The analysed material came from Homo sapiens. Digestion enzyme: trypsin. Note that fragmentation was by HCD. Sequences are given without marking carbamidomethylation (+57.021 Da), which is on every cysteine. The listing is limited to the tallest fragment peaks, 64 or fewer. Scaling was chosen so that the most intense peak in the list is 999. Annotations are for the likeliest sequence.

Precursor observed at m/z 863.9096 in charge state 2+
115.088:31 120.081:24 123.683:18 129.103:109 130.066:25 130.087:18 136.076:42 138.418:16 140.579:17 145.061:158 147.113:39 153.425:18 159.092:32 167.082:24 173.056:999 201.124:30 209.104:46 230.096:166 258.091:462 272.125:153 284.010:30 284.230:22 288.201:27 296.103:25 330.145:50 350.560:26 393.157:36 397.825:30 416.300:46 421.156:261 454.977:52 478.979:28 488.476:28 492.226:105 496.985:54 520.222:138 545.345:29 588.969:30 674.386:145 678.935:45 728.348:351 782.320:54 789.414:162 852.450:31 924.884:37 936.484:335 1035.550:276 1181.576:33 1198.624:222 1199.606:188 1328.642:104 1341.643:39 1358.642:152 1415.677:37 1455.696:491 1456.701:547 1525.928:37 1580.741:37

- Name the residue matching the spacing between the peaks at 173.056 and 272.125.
  A gap of 99.069 fits valine (V), residue mass 99.068.

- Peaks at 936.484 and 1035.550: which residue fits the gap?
  The two peaks differ by 99.066; this matches valine (V), residue mass 99.068.

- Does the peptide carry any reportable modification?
  Yes - carbamylation on the N-terminus.

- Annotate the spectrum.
  120.08  imm(F)
129.10  y1-H2O
130.09  y1-NH3
136.08  imm(Y)
145.06  a1
147.11  y1
173.06  b1
230.10  internal-PC-CO
258.09  internal-PC
272.13  b2
416.30  y3
421.16  internal-PCY
520.22  internal-VPCY
545.35  y4
674.39  y5
728.35  y11^2+
782.32  internal-PCYVFD
789.41  y6
936.48  y7
1035.55  y8
1181.58  y9-NH3
1198.62  y9
1358.64  y10
1455.70  y11
1456.70  y11 iso1

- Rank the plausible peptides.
  [Carbamyl]-EVPCYVFDEELRK
ID confidence: 0.99

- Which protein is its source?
  Cation-independent mannose-6-phosphate receptor (IGF2R, P11717), residues 171 to 183.

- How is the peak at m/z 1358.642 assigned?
  The peak at m/z 1358.642 is assigned to y10, which represents the last 10 residues (CYVFDEELRK), charge 1+.